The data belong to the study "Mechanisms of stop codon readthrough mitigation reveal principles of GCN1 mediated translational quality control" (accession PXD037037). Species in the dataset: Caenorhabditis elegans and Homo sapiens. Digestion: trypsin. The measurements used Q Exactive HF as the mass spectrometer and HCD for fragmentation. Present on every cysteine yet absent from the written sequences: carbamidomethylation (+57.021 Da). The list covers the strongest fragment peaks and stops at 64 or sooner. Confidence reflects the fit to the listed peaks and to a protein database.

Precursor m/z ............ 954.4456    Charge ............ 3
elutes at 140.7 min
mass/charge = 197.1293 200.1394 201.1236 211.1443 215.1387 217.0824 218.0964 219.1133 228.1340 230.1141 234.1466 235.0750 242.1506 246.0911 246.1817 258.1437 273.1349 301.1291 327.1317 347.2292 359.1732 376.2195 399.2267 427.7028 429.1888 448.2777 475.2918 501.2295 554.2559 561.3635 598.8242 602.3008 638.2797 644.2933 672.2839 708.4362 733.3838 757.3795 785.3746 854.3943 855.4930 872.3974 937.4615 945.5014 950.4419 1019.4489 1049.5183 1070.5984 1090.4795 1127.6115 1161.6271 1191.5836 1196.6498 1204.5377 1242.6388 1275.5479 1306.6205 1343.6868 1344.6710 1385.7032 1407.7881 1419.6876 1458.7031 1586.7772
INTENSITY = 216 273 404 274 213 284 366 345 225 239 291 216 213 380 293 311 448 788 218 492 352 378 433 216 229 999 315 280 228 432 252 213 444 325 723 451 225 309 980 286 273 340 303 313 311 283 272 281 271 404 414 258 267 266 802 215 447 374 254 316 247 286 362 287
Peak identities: y2 +VK (246.1817); y3 +T (347.2292); y4 +T (448.2777); y5 +I (561.3635); y6 +F (708.4362); y7 +F (855.4930); y9 +SQ (1070.5984); y10 +G (1127.6115); y11 +N(+0.98) (1242.6388); y12 +T (1343.6868); y13 +D (1458.7031); y15 +GA (1586.7772); b2 +HY (301.1291); b4 +GA (429.1888); b6 +GW (672.2839); b7 +L (785.3746); b8 +S (872.3974); b9 +M(+15.99) (1019.4489); b10 +A (1090.4795); b11 +N (1204.5377); b12 +A (1275.5479); b12^2 (638.2797); b8-18 (854.3943); b8-18^2 (427.7028); a2 (273.1349); a6 (644.2933); a7 (757.3795); int. IT-18 (197.1293); int. LS (201.1236); int. IT (215.1387); int. DT (217.0824); int. SM(+15.99) (235.0750)
Best hit: HYGAGWLSM(+15.99)ANAGADTN(+0.98)GSQFFITTVK
Estimated confidence: 99%
Mods: oxidation on M9 and deamidation on N17; Formula: C127H185N33O41S; Calculated mass: 2860.3126 Da; Precursor mass error: +0.8 ppm; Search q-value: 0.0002; Source protein: Peptidyl-prolyl cis-trans isomerase 5 (cyn-5, P52013); Location: 117-143; Stretches of unproven order: H1-Y2, G3-A4, G5-W6, G13-A14, S19-Q20, V26-K27